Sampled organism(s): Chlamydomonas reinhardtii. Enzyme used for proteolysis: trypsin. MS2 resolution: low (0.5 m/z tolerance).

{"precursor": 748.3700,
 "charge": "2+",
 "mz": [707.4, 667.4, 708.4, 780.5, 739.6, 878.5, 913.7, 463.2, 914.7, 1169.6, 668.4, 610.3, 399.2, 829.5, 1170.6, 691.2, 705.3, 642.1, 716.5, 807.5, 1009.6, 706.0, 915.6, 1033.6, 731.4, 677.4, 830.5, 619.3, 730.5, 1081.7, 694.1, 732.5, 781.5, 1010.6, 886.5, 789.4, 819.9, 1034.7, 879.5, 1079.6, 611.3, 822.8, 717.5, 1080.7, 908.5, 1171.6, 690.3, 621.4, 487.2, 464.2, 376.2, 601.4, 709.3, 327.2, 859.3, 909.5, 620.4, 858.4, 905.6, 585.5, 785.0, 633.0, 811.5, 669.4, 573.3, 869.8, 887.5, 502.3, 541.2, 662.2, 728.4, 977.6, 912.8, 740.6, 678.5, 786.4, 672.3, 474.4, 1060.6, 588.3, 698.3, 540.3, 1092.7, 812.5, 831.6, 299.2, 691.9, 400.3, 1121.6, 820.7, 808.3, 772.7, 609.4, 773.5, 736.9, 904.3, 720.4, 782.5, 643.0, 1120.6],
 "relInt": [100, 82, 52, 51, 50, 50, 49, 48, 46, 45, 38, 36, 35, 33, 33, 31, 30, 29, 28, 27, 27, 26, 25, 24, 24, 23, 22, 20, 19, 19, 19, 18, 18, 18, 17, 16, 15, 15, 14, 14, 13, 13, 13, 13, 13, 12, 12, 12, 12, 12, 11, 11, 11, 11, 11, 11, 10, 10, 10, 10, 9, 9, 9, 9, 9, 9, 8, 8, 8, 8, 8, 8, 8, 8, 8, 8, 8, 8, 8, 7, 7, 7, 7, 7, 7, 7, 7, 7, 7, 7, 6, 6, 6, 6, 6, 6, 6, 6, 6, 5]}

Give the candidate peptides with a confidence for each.
AAAIC(+57.02)TQLGFSNSR - 99%

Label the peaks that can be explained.
299.2 a4, 327.2 b4, 376.2 y3, 463.2 y4, 464.2 y4 iso1, 487.2 b5, 585.5 y10++, 588.3 b6, 610.3 y5, 611.3 y5 iso1, 642.1 y11++, 667.4 y6, 668.4 y6 iso1, 677.4 y12++, 698.3 b7-H2O, 716.5 b7, 717.5 b7 iso1, 739.6 p-H2O++, 780.5 y7, 781.5 y7 iso1, 811.5 b8-H2O, 829.5 b8, 830.5 b8 iso1, 886.5 b9, 887.5 b9 iso1, 908.5 y8, 1009.6 y9, 1010.6 y9 iso1, 1033.6 b10, 1034.7 b10 iso1, 1092.7 a11, 1120.6 b11, 1169.6 y10, 1170.6 y10 iso1

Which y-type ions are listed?
y3, y4, y5, y6, y7, y8, y9, y10, y11 and y12.

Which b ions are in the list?
b4, b5, b6, b7, b8, b9, b10 and b11.

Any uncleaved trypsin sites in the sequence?
No missed cleavages.